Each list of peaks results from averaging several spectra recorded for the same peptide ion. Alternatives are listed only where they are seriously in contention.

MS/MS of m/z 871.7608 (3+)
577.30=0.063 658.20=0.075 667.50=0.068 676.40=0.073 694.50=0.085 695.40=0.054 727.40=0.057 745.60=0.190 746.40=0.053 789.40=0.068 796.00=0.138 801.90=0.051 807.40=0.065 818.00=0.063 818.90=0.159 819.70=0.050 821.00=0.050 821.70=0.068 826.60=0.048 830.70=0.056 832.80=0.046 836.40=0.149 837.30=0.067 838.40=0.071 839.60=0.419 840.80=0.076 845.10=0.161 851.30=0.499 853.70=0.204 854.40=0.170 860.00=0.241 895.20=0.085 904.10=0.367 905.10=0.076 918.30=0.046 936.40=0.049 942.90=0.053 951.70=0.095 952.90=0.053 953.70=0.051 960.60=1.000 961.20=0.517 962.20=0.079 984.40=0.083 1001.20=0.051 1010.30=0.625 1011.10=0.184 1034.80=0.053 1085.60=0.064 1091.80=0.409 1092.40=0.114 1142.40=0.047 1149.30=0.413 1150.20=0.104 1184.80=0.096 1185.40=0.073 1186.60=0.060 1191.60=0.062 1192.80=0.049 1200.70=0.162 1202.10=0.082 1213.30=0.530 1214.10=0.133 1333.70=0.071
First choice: TSGADYVIESTGVFTTQETASAHLK (confidence 99%)
Modifications: none | Formula: C113H177N29O42 | Monoisotopic mass: 2612.2606 Da | Matched intensity: 52% | Bond coverage: 14 of 24 | From protein: Glyceraldehyde-3-phosphate dehydrogenase 1 (tdh1, P78958) | Protein positions: 89-113 | Taxon: Schizosaccharomyces pombe | Order not fixed by the main ion series: T1-S2, G12-V13, F14-T15, Q17-E18, T19-K25
Fragment annotation: b6-H2O+ 577.30 | y12++ 667.50 | b7+ 694.50 | y7+ 727.40 | y14++ 745.60 | b8-H2O+ 789.40 | y15++ 796.00 | b8+ 807.40 | y16++ 839.60 | y17++ 904.10 | b9+ 936.40 | y18-H2O++ 951.70 | y18++ 960.60 | y9+ 984.40 | y19++ 1010.30 | y10+ 1085.60 | y20++ 1091.80 | y21++ 1149.30 | y22++ 1184.80 | y23++ 1213.30 | y12+ 1333.70

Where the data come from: Origin (species): Schizosaccharomyces pombe. For these spectra the fragmentation method was CID. Fragment tolerance: 0.5 m/z.